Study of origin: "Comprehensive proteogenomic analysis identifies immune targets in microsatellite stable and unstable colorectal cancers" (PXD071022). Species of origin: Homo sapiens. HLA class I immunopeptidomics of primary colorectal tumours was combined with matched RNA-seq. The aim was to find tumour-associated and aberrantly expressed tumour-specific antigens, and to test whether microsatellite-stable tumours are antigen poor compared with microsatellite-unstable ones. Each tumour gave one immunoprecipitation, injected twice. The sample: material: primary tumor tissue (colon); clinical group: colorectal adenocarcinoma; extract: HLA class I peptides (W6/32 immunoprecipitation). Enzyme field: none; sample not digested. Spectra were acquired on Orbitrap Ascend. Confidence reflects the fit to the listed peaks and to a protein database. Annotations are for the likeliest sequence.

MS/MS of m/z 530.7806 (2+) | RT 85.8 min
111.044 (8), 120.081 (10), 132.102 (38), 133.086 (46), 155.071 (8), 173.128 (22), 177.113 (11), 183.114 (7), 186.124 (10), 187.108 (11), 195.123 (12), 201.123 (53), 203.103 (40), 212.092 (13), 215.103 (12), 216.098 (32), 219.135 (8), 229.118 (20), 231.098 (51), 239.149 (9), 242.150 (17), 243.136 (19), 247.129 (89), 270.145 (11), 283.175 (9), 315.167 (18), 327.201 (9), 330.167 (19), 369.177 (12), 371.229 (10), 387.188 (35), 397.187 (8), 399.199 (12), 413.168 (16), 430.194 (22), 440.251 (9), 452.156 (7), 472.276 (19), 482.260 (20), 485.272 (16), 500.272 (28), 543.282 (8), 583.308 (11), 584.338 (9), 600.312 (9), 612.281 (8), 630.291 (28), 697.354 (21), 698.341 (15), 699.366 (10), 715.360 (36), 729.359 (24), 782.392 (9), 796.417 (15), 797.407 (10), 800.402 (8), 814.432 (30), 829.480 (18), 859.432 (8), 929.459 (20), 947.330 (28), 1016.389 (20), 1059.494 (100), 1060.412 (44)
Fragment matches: 132.10 y1 +L, 247.13 y2 +D, 231.10 b2 +TE, 330.17 b3 +V, 387.19 b4 +G, 500.27 b5 +I, 715.36 b7 +TN, 814.43 b8 +V, 929.46 b9 +D, 229.12 y2-H2O, 543.28 y5-H2O, 369.18 b4-H2O, 482.26 b5-H2O, 583.31 b6-H2O, 697.35 b7-H2O, 698.34 b7-NH3, 796.42 b8-H2O, 797.41 b8-NH3, 203.10 a2, 472.28 a5, 315.17 internal-TNV, 371.23 internal-VGIT, 430.19 internal-TNVD
Assignment: TEVGITNVDL [0.99]
Molecular formula: C45H77N11O18
Calculated monoisotopic mass: 1059.5448 Da
Explained intensity: 45%
Cleavages seen: 7 of 9
Species: Homo sapiens
Precursor neutral mass: 1059.547 Da